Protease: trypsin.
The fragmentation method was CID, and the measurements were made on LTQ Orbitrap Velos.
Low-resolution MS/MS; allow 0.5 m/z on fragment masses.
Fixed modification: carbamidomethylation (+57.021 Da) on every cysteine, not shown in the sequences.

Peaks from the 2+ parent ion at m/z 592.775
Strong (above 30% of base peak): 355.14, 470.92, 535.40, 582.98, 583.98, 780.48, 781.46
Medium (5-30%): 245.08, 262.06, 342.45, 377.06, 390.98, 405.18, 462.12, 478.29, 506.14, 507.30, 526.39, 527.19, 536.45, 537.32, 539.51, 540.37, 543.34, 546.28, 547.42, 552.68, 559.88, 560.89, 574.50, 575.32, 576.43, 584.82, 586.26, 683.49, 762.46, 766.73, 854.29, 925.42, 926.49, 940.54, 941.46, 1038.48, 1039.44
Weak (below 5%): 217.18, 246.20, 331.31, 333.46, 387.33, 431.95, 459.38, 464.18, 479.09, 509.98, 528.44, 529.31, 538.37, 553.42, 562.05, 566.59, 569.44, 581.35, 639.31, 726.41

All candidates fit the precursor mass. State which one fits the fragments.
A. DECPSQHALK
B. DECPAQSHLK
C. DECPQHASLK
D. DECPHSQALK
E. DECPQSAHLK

DECPHSQALK (D). b and y ions matched in the spectrum: 13 for A, 11 for B, 11 for C, 17 for D and 11 for E.

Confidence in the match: near certain, 99%
Identified fragments: 217.18 a2+; 245.08 b2+; 331.31 y3+; 342.45 y6++; 405.18 b3+; 459.38 y4+; 470.92 y8++; 526.39 y9-H2O++; 535.40 y9++; 546.28 y5+; 547.42 y5+ isotope; 583.98 precursor-H2O++; 639.31 b5+; 683.49 y6+; 726.41 b6+; 762.46 y7-H2O+; 780.48 y7+; 781.46 y7+ isotope; 854.29 b7+; 925.42 b8+; 926.49 b8+ isotope; 940.54 y8+; 941.46 y8+ isotope; 1038.48 b9+; 1039.44 b9+ isotope